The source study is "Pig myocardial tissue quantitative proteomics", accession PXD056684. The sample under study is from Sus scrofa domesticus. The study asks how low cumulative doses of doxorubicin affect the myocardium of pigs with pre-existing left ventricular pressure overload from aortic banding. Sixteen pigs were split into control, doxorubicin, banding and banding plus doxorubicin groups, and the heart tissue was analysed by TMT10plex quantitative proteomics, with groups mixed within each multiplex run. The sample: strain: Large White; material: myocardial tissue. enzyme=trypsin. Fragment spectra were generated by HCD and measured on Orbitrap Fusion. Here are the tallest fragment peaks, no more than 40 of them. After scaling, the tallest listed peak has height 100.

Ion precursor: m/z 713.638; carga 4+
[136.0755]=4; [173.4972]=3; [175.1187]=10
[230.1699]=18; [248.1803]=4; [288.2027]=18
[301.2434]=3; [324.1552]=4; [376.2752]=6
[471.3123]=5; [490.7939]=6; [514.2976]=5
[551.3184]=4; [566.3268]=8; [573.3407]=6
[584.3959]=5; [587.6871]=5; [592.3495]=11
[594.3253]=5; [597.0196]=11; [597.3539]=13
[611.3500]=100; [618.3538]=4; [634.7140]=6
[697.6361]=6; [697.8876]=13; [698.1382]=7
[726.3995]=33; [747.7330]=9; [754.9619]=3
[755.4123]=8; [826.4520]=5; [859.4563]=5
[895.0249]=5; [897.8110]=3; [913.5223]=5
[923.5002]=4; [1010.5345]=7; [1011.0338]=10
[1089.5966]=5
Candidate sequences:
* (+229.16)-YK(+229.16)EEM(+15.99)K(+229.16)PATAIC(+57.02)DPPELR [0.90]
PTMs: a TMT 6/10/11-plex tag on the N-terminus, a TMT 6/10/11-plex tag on K2, oxidation on M5, a TMT 6/10/11-plex tag on K6 and carbamidomethylation on C12 | Molecular formula: C117[13C]12H210N27[15N]3O37S2 | Theoretical neutral mass: 2850.5228 Da | Bond coverage: 5 of 17
Assignments: y1 at 175.12, y2 at 288.20, y4 at 514.30, y5 at 611.35, b10+++ at 618.35, b13+++ at 747.73, y5-NH3 at 594.33, parent-CH4SO++++ at 697.64, internal-PPE at 324.16, imm(Y) at 136.08, intact tag at 230.17, parent-CH4SO++++ iso1 at 697.89, parent-CH4SO++++ iso2 at 698.14